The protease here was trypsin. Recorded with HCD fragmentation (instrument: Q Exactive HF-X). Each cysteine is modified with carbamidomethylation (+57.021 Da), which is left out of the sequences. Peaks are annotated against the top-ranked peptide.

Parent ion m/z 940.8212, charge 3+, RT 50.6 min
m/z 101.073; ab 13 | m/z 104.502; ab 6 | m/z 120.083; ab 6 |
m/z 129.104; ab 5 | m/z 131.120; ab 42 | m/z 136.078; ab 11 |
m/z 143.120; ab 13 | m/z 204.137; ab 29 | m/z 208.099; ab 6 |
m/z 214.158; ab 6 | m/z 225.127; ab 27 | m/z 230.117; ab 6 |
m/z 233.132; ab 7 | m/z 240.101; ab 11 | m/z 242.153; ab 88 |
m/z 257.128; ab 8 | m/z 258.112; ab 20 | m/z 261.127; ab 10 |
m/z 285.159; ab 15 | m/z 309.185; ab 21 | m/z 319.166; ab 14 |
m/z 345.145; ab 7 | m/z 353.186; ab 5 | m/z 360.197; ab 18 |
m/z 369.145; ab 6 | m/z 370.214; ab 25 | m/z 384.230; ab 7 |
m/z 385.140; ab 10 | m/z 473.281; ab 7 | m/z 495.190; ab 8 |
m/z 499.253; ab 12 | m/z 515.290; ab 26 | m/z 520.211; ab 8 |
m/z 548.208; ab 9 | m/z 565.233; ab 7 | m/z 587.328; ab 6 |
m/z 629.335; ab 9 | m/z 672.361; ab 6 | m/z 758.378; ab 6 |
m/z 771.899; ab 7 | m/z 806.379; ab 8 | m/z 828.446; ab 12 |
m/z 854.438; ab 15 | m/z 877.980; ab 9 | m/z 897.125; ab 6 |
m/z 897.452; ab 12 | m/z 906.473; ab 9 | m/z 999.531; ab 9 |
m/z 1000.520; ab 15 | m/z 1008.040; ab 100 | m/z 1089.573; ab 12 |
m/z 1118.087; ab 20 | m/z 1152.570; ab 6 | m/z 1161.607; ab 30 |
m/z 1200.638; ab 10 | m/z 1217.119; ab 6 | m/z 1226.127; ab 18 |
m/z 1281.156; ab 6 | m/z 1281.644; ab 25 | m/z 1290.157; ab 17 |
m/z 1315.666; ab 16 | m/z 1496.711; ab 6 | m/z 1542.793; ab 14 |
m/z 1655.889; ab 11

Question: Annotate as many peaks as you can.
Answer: 101.073 -> Imm-Q | 129.104 -> y1-H2O | 136.078 -> Imm-Y | 204.137 -> y2 | 214.158 -> a2 | 225.127 -> b2-NH3 | 230.117 -> internal QE-CO | 233.132 -> internal YP-CO | 240.101 -> internal QE-H2O | 242.153 -> b2 | 257.128 -> internal QQ | 258.112 -> internal QE | 261.127 -> internal YP | 319.166 -> y3 | 345.145 -> internal QES | 353.186 -> b3-NH3 | 360.197 -> internal PYV | 370.214 -> b3 | 473.281 -> internal PYVI | 499.253 -> b4 | 515.290 -> y5 | 587.328 -> internal PYVIN | 629.335 -> y6 | 758.378 -> y7 | 771.899 -> y14++ | 806.379 -> b7 | 828.446 -> y15++ | 877.980 -> y16++ | 999.531 -> y18-NH3++ | 1000.520 -> y9 | 1008.040 -> y18++ | 1089.573 -> y19++ | 1118.087 -> y20++ | 1161.607 -> y21++ | 1200.638 -> y11 | 1217.119 -> y22-H2O++ | 1226.127 -> y22++ | 1281.156 -> y23-H2O++ | 1281.644 -> y23-NH3++ | 1290.157 -> y23++ | 1315.666 -> y12 | 1542.793 -> y14 | 1655.889 -> y15

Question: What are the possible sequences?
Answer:
  LQQESGYPYVINIDTVNKENPVDGK - confident

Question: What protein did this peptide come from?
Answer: Ribonucleoside-diphosphate reductase (CNY62_10775, A0A1D2L5W9, Brochothrix thermosphacta), residues 358 to 382 (not unique: other genes encoding it, 1).

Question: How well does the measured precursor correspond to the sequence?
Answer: Using the theoretical m/z of 940.8065, one obtains an error of +15.6 ppm.

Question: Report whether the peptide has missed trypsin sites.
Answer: 1 skipped, after K18.

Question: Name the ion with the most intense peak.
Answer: The ion at m/z 1008.040 is y18++, corresponding to the last 18 residues (PYVINIDTVNKENPVDGK), charge 2+.